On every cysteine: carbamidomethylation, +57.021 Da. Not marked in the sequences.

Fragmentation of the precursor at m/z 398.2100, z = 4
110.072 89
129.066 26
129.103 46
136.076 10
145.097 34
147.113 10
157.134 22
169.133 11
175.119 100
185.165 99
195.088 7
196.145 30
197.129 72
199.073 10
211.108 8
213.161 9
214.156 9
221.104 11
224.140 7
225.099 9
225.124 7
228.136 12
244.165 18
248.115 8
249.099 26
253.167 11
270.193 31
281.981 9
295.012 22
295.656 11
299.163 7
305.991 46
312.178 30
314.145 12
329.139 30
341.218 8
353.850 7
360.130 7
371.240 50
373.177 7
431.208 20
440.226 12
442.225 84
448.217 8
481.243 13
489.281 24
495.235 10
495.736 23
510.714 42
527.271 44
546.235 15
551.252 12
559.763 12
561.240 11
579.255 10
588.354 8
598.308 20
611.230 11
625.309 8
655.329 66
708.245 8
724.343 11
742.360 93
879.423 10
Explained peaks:
y1	175.119
y2	312.178
y4	527.271
y5	598.308
y6	655.329
y7	742.360
y8	879.423
y11++	625.309
b2	213.161
b3	341.218
y7-H2O	724.343
y8-H2O++	431.208
y9-H2O++	495.235
y9-NH3++	495.736
y10-H2O++	559.763
a2	185.165
GA internal	129.066
HS internal	225.099
VQ internal	228.136
immonium H	110.072
Assignment: IVQIEQHSGASQHR (0.99)
PTMs: none
Theoretical neutral mass: 1588.8070 Da
Precursor mass error: +2.4 ppm
Cleavages seen: 9 of 13
Protein: Intermembrane lipid transfer protein VPS13B (VPS13B, Q7Z7G8)
Residues whose order the peaks leave open: I1-V2, I4-Q6, S11-Q12

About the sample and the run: Sample origin: Homo sapiens. The protease used was trypsin. Fragmentation mode: HCD.